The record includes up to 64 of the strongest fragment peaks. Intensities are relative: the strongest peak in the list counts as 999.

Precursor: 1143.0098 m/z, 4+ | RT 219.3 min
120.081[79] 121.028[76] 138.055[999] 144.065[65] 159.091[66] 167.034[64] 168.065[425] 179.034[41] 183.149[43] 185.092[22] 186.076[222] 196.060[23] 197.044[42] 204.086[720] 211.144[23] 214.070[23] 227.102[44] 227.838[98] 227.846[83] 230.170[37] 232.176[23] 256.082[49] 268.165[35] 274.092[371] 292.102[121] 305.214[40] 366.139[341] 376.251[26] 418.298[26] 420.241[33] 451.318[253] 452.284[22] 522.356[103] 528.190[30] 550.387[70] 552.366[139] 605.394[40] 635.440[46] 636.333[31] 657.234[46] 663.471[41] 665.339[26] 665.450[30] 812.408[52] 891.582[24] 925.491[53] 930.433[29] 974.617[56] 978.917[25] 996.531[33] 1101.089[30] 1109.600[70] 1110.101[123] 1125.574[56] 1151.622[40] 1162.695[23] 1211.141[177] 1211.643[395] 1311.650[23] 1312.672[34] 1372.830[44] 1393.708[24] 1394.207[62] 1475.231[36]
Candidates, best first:
  (tmtpro)-DASSFLAEWQNITK(tmtpro), glycosylated (about 2351 Da of glycan, composition uncertain) (confidence 90%)
Precursor neutral mass: 4568.010 Da
Ions assigned:
138.055  oxonium HexNAc fragment
204.086  oxonium HexNAc
168.065  oxonium HexNAc-2H2O
1211.643  Y1^2+i
366.139  oxonium HexHexNAc
451.318  y1
186.076  oxonium HexNAc-H2O
1211.141  Y1^2
552.366  y2
1110.101  Y0^2+i
120.081  F immonium
1109.600  Y0^2
159.091  W immonium
144.065  oxonium HexNAc fragment
1394.207  Y3^2+i
1125.574  b8
925.491  b6
812.408  b5
305.214  tag ion
1312.672  Y2^2
420.241  b1
996.531  b7
665.450  y3
528.190  oxonium Hex2HexNAc
665.339  b4
1393.708  Y3^2
1311.650  b9

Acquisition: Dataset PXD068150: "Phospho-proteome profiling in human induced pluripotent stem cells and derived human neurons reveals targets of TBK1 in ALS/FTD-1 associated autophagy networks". Sample species: Homo sapiens. The study identifies TBK1 phosphorylation targets linked to ALS/FTD by comparing isogenic induced pluripotent stem cell lines with different TBK1 genotypes, both as proliferating stem cells and as induced excitatory neurons. Samples were multiplexed with TMTpro 18-plex labels and analysed by phosphoproteomics normalised to protein abundance. Sample details: method: TMTpro 18-plex, Orbitrap HCD MS2. The digesting enzyme was trypsin. Fragmentation mode: HCD.